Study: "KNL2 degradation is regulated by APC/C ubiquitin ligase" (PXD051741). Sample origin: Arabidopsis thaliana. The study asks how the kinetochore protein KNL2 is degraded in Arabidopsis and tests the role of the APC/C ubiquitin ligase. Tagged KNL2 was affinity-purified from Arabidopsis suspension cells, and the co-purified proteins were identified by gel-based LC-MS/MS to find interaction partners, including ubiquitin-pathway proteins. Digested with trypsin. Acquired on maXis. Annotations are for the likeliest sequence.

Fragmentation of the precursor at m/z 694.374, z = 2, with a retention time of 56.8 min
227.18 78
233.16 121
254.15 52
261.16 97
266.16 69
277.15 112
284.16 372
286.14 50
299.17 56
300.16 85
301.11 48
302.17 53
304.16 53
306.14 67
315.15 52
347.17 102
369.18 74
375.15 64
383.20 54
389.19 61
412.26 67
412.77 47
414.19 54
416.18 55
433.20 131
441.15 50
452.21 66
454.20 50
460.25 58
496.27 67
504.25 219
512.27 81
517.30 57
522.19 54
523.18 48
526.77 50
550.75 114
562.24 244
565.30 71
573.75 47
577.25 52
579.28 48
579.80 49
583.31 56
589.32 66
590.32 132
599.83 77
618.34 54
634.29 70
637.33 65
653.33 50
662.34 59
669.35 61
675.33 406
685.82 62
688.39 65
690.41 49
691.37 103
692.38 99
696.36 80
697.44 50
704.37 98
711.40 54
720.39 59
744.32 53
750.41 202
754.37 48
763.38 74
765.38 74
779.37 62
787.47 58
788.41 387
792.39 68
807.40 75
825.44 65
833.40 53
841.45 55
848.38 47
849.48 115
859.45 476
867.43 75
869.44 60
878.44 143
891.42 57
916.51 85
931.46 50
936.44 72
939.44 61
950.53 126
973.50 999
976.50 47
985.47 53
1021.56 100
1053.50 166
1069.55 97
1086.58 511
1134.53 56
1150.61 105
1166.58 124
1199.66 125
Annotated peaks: y2+ +ER at 304.16, y3+ +E at 433.20, y4+ +E at 562.24, y5+ +L at 675.33, y6+ +L at 788.41, y7+ +A at 859.45, y8+ +N at 973.50, y9+ +L at 1086.58, y10+ +L at 1199.66, b3+ +STL at 302.17, y3-NH3+ at 416.18, y7-H2O+ at 841.45, y9-NH3+ at 1069.55, b3-H2O+ at 284.16, b5-NH3+ at 512.27, b6-NH3+ at 583.31
Top hit: STLLNALLEEER 99%
Mods: none | Monoisotopic mass: 1386.7355 Da | Explained intensity: 40% | Measured neutral mass: 1386.733 Da